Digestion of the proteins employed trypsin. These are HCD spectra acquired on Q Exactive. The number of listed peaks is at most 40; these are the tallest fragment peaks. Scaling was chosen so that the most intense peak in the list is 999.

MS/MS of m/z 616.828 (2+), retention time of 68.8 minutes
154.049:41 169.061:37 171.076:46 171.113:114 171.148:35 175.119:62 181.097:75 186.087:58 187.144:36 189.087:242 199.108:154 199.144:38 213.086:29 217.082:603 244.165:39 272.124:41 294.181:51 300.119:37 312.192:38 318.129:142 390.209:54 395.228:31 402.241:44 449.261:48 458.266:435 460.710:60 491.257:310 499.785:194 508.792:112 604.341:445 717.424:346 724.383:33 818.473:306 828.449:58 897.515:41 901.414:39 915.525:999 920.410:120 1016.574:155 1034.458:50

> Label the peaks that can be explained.
175.119	y1
390.209	y3
491.257	y4
604.341	y5
717.424	y6
818.473	y7
915.525	y8
458.266	y8^2
1016.574	y9
508.792	y9^2
217.082	b2
318.129	b3
897.515	y8-H2O
449.261	y8-H2O^2
499.785	y9-H2O^2
300.119	b3-H2O
724.383	b7-H2O
189.087	a2
171.113	TP-CO internal
181.097	TP-H2O internal
199.108	TP internal
294.181	PTL-H2O internal
312.192	PTL internal

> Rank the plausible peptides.
SETPTLLTNTR, near certain, 99%

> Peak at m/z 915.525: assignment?
At m/z 915.525 the ion is y8, which denotes the last 8 residues (PTLLTNTR), charge 1+.

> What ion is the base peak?
m/z 915.525, ion y8, the last 8 residues (PTLLTNTR), charge 1+.

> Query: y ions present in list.
y1, y3, y4, y5, y6, y7, y8 and y9.

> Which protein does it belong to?
Uncharacterized protein aq_545 (aq_545, O66822), residues 42 to 52.